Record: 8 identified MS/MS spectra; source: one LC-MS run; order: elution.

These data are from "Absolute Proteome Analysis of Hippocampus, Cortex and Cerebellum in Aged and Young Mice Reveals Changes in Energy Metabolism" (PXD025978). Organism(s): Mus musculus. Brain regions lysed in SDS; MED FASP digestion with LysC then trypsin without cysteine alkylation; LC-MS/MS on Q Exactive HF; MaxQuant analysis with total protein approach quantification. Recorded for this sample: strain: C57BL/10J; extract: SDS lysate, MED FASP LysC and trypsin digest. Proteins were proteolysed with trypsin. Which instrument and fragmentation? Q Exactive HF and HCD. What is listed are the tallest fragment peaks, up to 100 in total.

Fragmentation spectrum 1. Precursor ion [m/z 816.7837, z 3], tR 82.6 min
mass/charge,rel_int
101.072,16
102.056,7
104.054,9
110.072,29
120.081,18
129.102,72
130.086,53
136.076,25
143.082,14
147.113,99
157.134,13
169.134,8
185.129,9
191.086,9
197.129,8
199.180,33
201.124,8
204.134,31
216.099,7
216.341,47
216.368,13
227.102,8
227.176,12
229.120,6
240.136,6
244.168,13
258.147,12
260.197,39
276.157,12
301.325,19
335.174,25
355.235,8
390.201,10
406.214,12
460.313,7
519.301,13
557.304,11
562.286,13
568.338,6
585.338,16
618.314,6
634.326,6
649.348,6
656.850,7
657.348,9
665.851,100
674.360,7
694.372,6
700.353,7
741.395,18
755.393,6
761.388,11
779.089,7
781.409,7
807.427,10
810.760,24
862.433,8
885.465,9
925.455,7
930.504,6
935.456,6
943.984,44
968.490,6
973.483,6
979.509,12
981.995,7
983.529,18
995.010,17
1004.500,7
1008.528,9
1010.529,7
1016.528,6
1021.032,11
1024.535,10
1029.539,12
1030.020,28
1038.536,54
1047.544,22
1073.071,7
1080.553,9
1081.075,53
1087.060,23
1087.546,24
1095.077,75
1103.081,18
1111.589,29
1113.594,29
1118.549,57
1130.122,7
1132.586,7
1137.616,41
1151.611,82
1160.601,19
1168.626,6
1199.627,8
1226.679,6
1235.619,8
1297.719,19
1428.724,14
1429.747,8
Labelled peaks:
| m/z | ion |
|---|---|
| 101.072 | imm Q |
| 102.056 | imm E |
| 120.081 | imm F |
| 129.102 | y1-H2O |
| 130.086 | y1-NH3 |
| 147.113 | y1 |
| 199.180 | a2 |
| 227.176 | b2 |
| 260.197 | y2 |
| 355.235 | b3 |
| 460.313 | y4 |
| 665.851 | b11-NH3^2 |
| 674.360 | b11^2 |
| 741.395 | y18^3 |
| 779.089 | y19^3 |
| 781.409 | y13^2 |
| 930.504 | b15^2 |
| 983.529 | y16^2 |
| 995.010 | b16^2 |
| 1029.539 | b17-H2O^2 |
| 1030.020 | b17-NH3^2 |
| 1038.536 | b17^2 |
| 1047.544 | y17^2 |
| 1095.077 | b18^2 |
| 1103.081 | y18-NH3^2 |
| 1111.589 | y18^2 |
| 1151.611 | b19^2 |
Best hit: LIQQTFRQFANLNREESILK (prob. 0.99)
Elemental formula: C109H178N32O32
Bond coverage: 11 of 19
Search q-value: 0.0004
Organism: Mus musculus

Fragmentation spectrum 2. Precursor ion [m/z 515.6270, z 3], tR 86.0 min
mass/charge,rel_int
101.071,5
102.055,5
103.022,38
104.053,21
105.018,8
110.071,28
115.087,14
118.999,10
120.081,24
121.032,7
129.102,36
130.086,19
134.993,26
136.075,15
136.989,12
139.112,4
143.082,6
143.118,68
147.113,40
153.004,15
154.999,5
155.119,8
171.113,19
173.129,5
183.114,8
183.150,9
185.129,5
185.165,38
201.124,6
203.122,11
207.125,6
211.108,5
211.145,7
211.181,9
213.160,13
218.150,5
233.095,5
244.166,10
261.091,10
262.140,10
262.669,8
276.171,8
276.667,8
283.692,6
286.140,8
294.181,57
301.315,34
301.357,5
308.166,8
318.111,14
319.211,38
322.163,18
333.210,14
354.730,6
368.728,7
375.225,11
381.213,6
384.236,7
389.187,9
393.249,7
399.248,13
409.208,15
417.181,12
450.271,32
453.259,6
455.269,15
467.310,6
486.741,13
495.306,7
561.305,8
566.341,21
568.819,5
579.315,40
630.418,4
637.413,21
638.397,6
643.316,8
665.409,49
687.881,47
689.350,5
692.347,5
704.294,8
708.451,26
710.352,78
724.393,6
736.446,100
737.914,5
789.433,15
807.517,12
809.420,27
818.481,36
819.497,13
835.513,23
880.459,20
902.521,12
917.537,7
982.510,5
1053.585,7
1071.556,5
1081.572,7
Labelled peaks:
| m/z | ion |
|---|---|
| 102.055 | imm E |
| 104.053 | imm M |
| 120.081 | imm F |
| 129.102 | y1-H2O |
| 130.086 | y1-NH3 |
| 143.118 | a2 |
| 147.113 | y1 |
| 171.113 | b2 |
| 183.150 | int. PL-CO |
| 185.129 | int. LA |
| 211.145 | int. PL |
| 233.095 | int. ME-CO |
| 261.091 | int. ME |
| 276.171 | y2-H2O |
| 276.667 | b6^2 |
| 286.140 | int. EGV |
| 294.181 | y2 |
| 318.111 | int. MEG |
| 333.210 | b7^2 |
| 368.728 | b8^2 |
| 384.236 | b4 |
| 393.249 | y3 |
| 417.181 | int. VMEG |
| 450.271 | y4 |
| 455.269 | b5 |
| 561.305 | y5-H2O |
| 579.315 | y5 |
| 637.413 | a7 |
| 665.409 | b7 |
| 687.881 | y13^2 |
| 692.347 | y6-H2O |
| 708.451 | a8 |
| 710.352 | y6 |
| 736.446 | b8 |
| 807.517 | a9 |
| 809.420 | y7 |
| 818.481 | b9-NH3 |
| 835.513 | b9 |
| 880.459 | y8 |
Best hit: AVGRAPLAVMEGVFK (prob. 0.99)
Elemental formula: C70H117N19O18S
Bond coverage: 12 of 14
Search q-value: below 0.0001
Organism: Mus musculus

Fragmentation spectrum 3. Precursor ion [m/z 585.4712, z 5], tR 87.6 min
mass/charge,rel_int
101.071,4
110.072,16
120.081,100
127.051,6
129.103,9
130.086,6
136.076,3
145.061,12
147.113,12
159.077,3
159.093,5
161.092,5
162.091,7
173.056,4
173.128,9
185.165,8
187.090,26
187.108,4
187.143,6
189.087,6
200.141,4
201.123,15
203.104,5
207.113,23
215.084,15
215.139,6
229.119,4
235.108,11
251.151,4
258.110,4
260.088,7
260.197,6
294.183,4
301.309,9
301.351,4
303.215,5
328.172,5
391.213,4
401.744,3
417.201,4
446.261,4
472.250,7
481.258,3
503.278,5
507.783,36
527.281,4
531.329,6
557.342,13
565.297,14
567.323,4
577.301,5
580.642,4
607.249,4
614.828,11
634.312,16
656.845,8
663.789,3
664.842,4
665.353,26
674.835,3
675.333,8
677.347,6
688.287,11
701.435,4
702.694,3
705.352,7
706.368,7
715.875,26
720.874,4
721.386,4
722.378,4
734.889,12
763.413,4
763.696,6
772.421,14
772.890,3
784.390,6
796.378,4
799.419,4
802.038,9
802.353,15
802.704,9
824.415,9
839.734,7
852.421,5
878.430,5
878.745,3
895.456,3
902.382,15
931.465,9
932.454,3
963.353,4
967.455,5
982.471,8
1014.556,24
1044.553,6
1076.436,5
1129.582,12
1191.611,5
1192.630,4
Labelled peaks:
| m/z | ion |
|---|---|
| 101.071 | imm Q |
| 110.072 | imm H |
| 120.081 | imm F |
| 129.103 | y1-H2O |
| 130.086 | y1-NH3 |
| 147.113 | y1 |
| 207.113 | a2 |
| 235.108 | b2 |
| 260.088 | int. SGD |
| 260.197 | y2 |
| 446.261 | y4 |
| 481.258 | y12^3 |
| 664.842 | y11^2 |
| 721.386 | y12^2 |
| 763.696 | y19^3 |
| 784.390 | y7 |
| 802.038 | y20^3 |
| 839.734 | y21^3 |
| 931.465 | y8 |
| 1044.553 | y9 |
| 1191.611 | y10 |
Best hit: FSGDLDDQTCREDLHFLFSNHGEIK (prob. 0.99)
Elemental formula: C127H187N35O43S
Bond coverage: 13 of 24
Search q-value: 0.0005
Organism: Mus musculus

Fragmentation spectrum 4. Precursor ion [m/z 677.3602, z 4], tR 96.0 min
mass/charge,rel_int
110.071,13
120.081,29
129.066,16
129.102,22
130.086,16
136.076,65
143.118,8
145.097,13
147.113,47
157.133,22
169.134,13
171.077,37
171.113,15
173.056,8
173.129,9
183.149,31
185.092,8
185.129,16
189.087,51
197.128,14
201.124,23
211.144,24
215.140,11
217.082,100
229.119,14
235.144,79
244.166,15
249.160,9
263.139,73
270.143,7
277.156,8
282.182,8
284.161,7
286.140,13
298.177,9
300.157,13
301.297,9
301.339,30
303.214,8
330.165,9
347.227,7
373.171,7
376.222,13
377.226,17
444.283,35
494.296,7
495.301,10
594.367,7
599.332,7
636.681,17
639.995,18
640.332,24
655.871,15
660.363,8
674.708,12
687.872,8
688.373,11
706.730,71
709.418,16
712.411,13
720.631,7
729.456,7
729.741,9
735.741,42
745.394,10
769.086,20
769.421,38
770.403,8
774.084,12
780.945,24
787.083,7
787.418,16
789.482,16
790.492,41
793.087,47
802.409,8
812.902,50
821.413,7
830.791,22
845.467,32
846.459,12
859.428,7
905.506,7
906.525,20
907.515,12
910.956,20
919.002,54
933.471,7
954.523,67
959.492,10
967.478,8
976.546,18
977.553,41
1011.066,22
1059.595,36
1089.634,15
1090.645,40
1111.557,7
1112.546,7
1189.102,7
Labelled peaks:
| m/z | ion |
|---|---|
| 110.071 | imm H |
| 120.081 | imm F |
| 129.102 | y1-H2O |
| 130.086 | y1-NH3 |
| 147.113 | y1 |
| 189.087 | a2 |
| 217.082 | b2 |
| 249.160 | y5-H2O^2 |
| 282.182 | int. PLA |
| 286.140 | int. DLG |
| 298.177 | y6-NH3^2 |
| 330.165 | b3 |
| 347.227 | y3 |
| 373.171 | int. LGDS |
| 444.283 | y4 |
| 594.367 | y6-H2O |
| 599.332 | y12^2 |
| 636.681 | y18^3 |
| 655.871 | y13^2 |
| 706.730 | y20^3 |
| 709.418 | y7 |
| 712.411 | y14^2 |
| 735.741 | y21^3 |
| 774.084 | y22^3 |
| 780.945 | y15^2 |
| 793.087 | y23^3 |
| 830.791 | y24^3 |
| 845.467 | y16^2 |
| 919.002 | y17^2 |
| 954.523 | y18^2 |
| 1011.066 | y19^2 |
| 1059.595 | y20^2 |
Best hit: TDLGDSPLAFEHILTRGSSPPAPSLK (prob. 0.99)
Elemental formula: C120H192N32O39
Bond coverage: 17 of 25
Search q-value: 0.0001
Organism: Mus musculus

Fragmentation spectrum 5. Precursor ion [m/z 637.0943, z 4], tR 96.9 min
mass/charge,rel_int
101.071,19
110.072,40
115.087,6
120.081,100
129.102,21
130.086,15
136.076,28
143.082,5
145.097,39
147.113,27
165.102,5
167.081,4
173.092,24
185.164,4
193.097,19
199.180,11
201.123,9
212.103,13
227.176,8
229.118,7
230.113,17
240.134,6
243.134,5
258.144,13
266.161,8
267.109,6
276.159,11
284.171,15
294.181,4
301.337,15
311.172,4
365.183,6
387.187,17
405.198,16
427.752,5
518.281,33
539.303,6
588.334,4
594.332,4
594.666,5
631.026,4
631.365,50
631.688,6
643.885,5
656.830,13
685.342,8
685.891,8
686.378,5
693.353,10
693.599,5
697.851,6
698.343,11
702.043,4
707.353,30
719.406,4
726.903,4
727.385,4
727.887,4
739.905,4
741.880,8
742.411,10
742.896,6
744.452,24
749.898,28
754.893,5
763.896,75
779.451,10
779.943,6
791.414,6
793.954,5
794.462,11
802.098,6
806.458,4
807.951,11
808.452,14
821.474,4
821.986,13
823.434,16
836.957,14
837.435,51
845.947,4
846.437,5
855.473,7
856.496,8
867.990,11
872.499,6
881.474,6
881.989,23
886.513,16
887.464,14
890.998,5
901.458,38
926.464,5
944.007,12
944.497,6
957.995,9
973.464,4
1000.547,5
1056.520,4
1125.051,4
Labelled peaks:
| m/z | ion |
|---|---|
| 101.071 | imm Q |
| 115.087 | a2 |
| 120.081 | imm F |
| 129.102 | y1-H2O |
| 130.086 | y1-NH3 |
| 143.082 | b2 |
| 147.113 | y1 |
| 199.180 | int. LL-CO |
| 227.176 | int. LL |
| 243.134 | int. IE |
| 258.144 | y2-H2O |
| 276.159 | y2 |
| 387.187 | y3-H2O |
| 405.198 | y3 |
| 427.752 | y7-H2O^2 |
| 518.281 | y4 |
| 631.365 | y5 |
| 656.830 | b12^2 |
| 698.343 | b13-H2O^2 |
| 707.353 | b13^2 |
| 744.452 | y6 |
| 754.893 | b14-H2O^2 |
| 763.896 | b14^2 |
| 837.435 | b15^2 |
| 855.473 | y7-NH3 |
| 872.499 | y7 |
| 901.458 | b16^2 |
| 957.995 | b17^2 |
Best hit: AANIARACRQQETLFQLLIEEK (prob. 0.99)
Elemental formula: C110H185N33O34S
Bond coverage: 11 of 21
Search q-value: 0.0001
Organism: Mus musculus

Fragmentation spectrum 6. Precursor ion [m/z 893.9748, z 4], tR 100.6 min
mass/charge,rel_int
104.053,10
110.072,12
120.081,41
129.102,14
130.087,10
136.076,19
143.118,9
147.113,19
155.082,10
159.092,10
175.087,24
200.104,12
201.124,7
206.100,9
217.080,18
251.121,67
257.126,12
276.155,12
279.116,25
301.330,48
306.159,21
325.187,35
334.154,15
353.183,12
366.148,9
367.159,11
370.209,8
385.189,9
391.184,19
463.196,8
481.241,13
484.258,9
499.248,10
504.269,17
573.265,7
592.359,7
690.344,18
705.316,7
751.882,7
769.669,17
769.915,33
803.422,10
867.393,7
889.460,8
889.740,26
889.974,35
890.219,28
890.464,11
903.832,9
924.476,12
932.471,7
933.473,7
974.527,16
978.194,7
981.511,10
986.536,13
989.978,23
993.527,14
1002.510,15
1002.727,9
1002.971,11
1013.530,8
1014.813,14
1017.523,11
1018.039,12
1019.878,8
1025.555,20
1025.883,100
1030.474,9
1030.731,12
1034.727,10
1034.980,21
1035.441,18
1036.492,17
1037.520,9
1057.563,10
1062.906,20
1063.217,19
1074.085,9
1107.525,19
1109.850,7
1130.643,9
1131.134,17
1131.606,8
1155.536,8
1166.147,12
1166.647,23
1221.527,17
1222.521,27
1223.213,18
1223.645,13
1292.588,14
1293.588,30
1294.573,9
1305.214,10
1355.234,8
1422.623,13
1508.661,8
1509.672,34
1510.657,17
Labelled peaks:
| m/z | ion |
|---|---|
| 110.072 | imm H |
| 129.102 | y1-H2O |
| 130.087 | y1-NH3 |
| 136.076 | imm Y |
| 147.113 | y1 |
| 200.104 | b2 |
| 257.126 | b3 |
| 276.155 | y2 |
| 353.183 | b4-NH3 |
| 370.209 | b4 |
| 481.241 | b5-H2O |
| 499.248 | b5 |
| 592.359 | y10^2 |
| 889.460 | parent-H2O^4 |
| 1025.555 | y28^3 |
| 1074.085 | y19^2 |
| 1130.643 | y20^2 |
| 1166.147 | y21^2 |
| 1166.647 | y21^2 iso1 |
Best hit: QAGIEPGPDTYLALLNAHAERGDIGQVRQILEK (prob. 0.90)
Elemental formula: C156H254N46O50
Bond coverage: 10 of 32
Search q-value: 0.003
Organism: Mus musculus
Probable co-eluting peptide: MFSEADACELWIDEK (2+, m/z 893.89): b2 279.116, b3 366.148, y3 391.184, y4 504.269, y5 690.344, y7 932.471, y11 1292.588, y13 1508.661

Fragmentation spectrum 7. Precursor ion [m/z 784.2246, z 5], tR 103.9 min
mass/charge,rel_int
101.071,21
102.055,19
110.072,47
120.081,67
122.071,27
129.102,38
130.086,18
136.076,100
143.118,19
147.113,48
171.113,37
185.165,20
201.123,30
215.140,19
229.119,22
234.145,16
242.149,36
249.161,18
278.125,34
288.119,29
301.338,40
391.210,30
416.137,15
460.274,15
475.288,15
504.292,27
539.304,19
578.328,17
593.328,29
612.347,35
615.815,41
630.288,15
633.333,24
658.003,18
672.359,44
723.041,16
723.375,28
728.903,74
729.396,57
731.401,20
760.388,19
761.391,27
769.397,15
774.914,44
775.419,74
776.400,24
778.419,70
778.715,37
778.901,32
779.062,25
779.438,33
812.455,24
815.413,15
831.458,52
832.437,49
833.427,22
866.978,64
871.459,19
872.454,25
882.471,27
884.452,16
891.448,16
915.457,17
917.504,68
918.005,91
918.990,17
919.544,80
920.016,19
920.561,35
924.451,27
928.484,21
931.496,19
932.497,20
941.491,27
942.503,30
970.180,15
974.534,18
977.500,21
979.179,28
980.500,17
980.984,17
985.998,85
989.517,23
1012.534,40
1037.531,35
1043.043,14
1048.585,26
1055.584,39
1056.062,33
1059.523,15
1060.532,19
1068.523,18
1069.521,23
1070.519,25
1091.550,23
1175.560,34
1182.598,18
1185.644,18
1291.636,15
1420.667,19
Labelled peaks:
| m/z | ion |
|---|---|
| 102.055 | imm E |
| 110.072 | imm H |
| 136.076 | imm Y |
| 288.119 | b3 |
| 460.274 | y8^2 |
| 539.304 | y4 |
| 578.328 | y15^3 |
| 593.328 | y10^2 |
| 615.815 | b11^2 |
| 672.359 | b12^2 |
| 728.903 | b13^2 |
| 731.401 | y12^2 |
| 774.914 | y13^2 |
| 775.419 | y13^2 iso1 |
| 831.458 | y14^2 |
| 866.978 | y15^2 |
| 871.459 | b16^2 |
| 917.504 | y16^2 |
| 918.005 | y16^2 iso1 |
| 919.544 | y8 |
| 928.484 | b17^2 |
| 977.500 | b18-NH3^2 |
| 985.998 | b18^2 |
| 1048.585 | y9 |
| 1185.644 | y10 |
Best hit: TGELPHLRNPDILVGENDLTALSYLHEPAVLHNLR (prob. 0.90)
Elemental formula: C174H278N50O53
Bond coverage: 16 of 34
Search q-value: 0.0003
Organism: Mus musculus

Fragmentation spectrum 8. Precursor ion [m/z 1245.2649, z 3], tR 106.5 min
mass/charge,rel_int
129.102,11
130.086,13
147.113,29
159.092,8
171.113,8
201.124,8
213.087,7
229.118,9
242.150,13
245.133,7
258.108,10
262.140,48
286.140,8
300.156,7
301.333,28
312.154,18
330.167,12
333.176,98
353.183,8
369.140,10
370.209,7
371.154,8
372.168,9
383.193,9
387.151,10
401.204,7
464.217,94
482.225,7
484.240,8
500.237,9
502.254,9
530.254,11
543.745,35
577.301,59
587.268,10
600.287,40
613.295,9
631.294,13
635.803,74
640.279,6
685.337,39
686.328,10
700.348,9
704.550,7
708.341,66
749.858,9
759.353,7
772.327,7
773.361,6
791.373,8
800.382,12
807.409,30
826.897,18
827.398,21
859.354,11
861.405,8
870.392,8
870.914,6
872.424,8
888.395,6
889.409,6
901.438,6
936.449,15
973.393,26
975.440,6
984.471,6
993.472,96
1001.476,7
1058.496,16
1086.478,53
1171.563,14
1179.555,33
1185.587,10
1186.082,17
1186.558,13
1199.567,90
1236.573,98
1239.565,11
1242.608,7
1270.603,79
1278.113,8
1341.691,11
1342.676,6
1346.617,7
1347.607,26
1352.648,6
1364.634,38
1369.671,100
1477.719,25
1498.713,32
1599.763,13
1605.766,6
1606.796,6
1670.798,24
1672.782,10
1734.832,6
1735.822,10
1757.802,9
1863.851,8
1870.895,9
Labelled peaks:
| m/z | ion |
|---|---|
| 129.102 | y1-H2O |
| 130.086 | y1-NH3 |
| 147.113 | y1 |
| 159.092 | imm W |
| 171.113 | int. AV |
| 201.124 | int. SL |
| 229.118 | int. VE |
| 242.150 | int. QL |
| 245.133 | int. ML |
| 258.108 | int. EQ |
| 262.140 | y2 |
| 286.140 | int. GEV |
| 300.156 | int. AVE |
| 312.154 | int. VET-H2O |
| 330.167 | int. VET |
| 333.176 | y3 |
| 369.140 | int. EEQ-H2O |
| 370.209 | int. QLQ |
| 372.168 | int. QGW |
| 387.151 | int. EEQ |
| 401.204 | int. AVET |
| 464.217 | y4 |
| 500.237 | int. LEEQ |
| 543.745 | b10^2 |
| 577.301 | y5 |
| 600.287 | b11^2 |
| 635.803 | b12^2 |
| 685.337 | b13^2 |
| 708.341 | y6 |
| 749.858 | b14^2 |
| 772.327 | b7 |
| 791.373 | b15-H2O^2 |
| 800.382 | b15^2 |
| 807.409 | y7 |
| 826.897 | b16-H2O^2 |
| 827.398 | b16-H2O^2 iso1 |
| 859.354 | b8 |
| 936.449 | y8 |
| 973.393 | b9 |
| 993.472 | y9 |
| 1086.478 | b10 |
| 1171.563 | a11 |
| 1179.555 | y10 |
| 1199.567 | b11 |
| 1236.573 | y11 |
| 1242.608 | a12 |
| 1270.603 | b12 |
| 1278.113 | b24^2 |
| 1346.617 | y12-H2O |
| 1347.607 | y12-NH3 |
| 1352.648 | b13-NH3 |
| 1364.634 | y12 |
| 1369.671 | b13 |
| 1477.719 | y13 |
| 1498.713 | b14 |
| 1599.763 | b15 |
| 1605.766 | y14 |
| 1670.798 | b16 |
| 1734.832 | y15 |
| 1735.822 | y15 iso1 |
| 1863.851 | y16 |
Best hit: [+42.0106]-AEGDNRSSNLLAVETASLEEQLQGWGEVMLMADK (prob. 0.99)
Elemental formula: C157H253N43O58S2
Bond coverage: 26 of 33
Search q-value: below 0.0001
Organism: Mus musculus